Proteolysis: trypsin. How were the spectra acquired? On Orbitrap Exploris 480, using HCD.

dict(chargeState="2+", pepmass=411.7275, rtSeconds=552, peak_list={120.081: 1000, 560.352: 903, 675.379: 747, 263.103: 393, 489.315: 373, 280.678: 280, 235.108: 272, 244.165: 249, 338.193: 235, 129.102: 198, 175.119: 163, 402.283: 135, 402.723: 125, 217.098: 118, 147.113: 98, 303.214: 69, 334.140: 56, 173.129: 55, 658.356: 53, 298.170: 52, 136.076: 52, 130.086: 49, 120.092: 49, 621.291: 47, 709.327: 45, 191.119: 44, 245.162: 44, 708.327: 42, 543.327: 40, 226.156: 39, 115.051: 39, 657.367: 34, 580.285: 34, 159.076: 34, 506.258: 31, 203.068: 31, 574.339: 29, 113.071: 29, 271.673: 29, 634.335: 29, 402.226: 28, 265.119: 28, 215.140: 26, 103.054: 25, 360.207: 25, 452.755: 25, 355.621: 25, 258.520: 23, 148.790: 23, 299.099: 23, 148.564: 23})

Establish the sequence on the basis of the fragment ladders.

The neutral mass calculated from the precursor m/z 411.7275 and charge 2+ is 821.440 Da.

y ions, from the C-terminus, starting at water plus a proton (19.018):
y1 175.119: +156.101 = R
y2 303.214: +128.095 = K
y3 402.283: +99.069 = V
y4 489.315: +87.032 = S
y5 560.352: +71.037 = A
y6 675.379: +115.027 = D
The last y ion falls 147.07 short of MH+, which corresponds to F

The b ladder begins at 1.007 (a proton) and is read from the N-terminus:
b2 263.103: +262.096 = a gap, perhaps D + F, or M + M
b3 334.140: +71.037 = A

Sequence matched: FDASVKR (theoretical mass 821.440 Da).

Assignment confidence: high
Peak labels:
120.081	F immonium
560.352	y5
675.379	y6
263.103	b2
489.315	y4
280.678	y5++
235.108	a2
338.193	y6++
175.119	y1
402.283	y3
402.723	prec-H2O++
303.214	y2
334.140	b3
658.356	y6-NH3
245.162	y4++
543.327	y5-NH3
657.367	y6-H2O
159.076	int. AS
271.673	y5-H2O++